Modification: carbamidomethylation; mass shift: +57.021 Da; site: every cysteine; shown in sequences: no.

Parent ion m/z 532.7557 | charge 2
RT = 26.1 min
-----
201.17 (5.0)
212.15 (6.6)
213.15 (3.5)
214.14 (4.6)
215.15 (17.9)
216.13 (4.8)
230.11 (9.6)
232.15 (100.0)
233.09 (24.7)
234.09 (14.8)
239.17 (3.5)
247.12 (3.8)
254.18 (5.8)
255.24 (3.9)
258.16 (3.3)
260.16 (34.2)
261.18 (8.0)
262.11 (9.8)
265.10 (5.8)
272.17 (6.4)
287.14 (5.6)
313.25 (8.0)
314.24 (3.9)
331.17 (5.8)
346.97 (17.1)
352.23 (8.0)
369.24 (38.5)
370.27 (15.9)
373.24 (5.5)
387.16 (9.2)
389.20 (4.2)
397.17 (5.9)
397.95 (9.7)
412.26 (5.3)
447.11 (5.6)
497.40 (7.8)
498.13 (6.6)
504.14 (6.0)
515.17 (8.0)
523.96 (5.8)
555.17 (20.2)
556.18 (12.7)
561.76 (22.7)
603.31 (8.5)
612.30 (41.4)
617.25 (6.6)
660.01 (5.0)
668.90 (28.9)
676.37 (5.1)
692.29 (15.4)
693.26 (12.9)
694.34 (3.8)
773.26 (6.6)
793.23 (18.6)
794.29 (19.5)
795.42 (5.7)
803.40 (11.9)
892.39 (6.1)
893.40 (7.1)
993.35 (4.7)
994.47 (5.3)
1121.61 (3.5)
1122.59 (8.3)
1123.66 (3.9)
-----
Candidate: CTGEIDITR - 0.90
Modified residues: only the fixed ones
Chemical formula: C42H73N13O17S
Calculated monoisotopic mass: 1063.4968 Da
Error: +0.0 ppm
Explained intensity: 6%
Bonds covered: 4 of 8
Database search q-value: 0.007
Protein's organism: Bacillus subtilis
Measured neutral mass: 1063.497 Da
Annotation:
-----
201.17 (5.0) [n/a]
212.15 (6.6) [n/a]
213.15 (3.5) [n/a]
214.14 (4.6) [n/a]
215.15 (17.9) [n/a]
216.13 (4.8) [n/a]
230.11 (9.6) [n/a]
232.15 (100.0) [n/a]
233.09 (24.7) [n/a]
234.09 (14.8) [n/a]
239.17 (3.5) [n/a]
247.12 (3.8) [n/a]
254.18 (5.8) [n/a]
255.24 (3.9) [n/a]
258.16 (3.3) [y2-H2O]
260.16 (34.2) [n/a]
261.18 (8.0) [n/a]
262.11 (9.8) [b2]
265.10 (5.8) [n/a]
272.17 (6.4) [n/a]
287.14 (5.6) [n/a]
313.25 (8.0) [n/a]
314.24 (3.9) [n/a]
331.17 (5.8) [n/a]
346.97 (17.1) [n/a]
352.23 (8.0) [n/a]
369.24 (38.5) [n/a]
370.27 (15.9) [n/a]
373.24 (5.5) [n/a]
387.16 (9.2) [n/a]
389.20 (4.2) [y3]
397.17 (5.9) [n/a]
397.95 (9.7) [n/a]
412.26 (5.3) [n/a]
447.11 (5.6) [n/a]
497.40 (7.8) [n/a]
498.13 (6.6) [n/a]
504.14 (6.0) [y4]
515.17 (8.0) [n/a]
523.96 (5.8) [n/a]
555.17 (20.2) [n/a]
556.18 (12.7) [n/a]
561.76 (22.7) [n/a]
603.31 (8.5) [n/a]
612.30 (41.4) [n/a]
617.25 (6.6) [y5]
660.01 (5.0) [n/a]
668.90 (28.9) [n/a]
676.37 (5.1) [b6]
692.29 (15.4) [n/a]
693.26 (12.9) [n/a]
694.34 (3.8) [n/a]
773.26 (6.6) [n/a]
793.23 (18.6) [n/a]
794.29 (19.5) [n/a]
795.42 (5.7) [n/a]
803.40 (11.9) [y7]
892.39 (6.1) [n/a]
893.40 (7.1) [n/a]
993.35 (4.7) [n/a]
994.47 (5.3) [n/a]
1121.61 (3.5) [n/a]
1122.59 (8.3) [n/a]
1123.66 (3.9) [n/a]
-----

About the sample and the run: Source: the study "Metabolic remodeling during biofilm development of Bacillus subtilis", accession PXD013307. Sample organism: Bacillus subtilis subsp. subtilis NCIB 3610 = ATCC 6051 = DSM 10. Proteins were digested with trypsin. The fragmentation method was HCD. Fragments were measured at unit resolution, so match them within 0.5 m/z.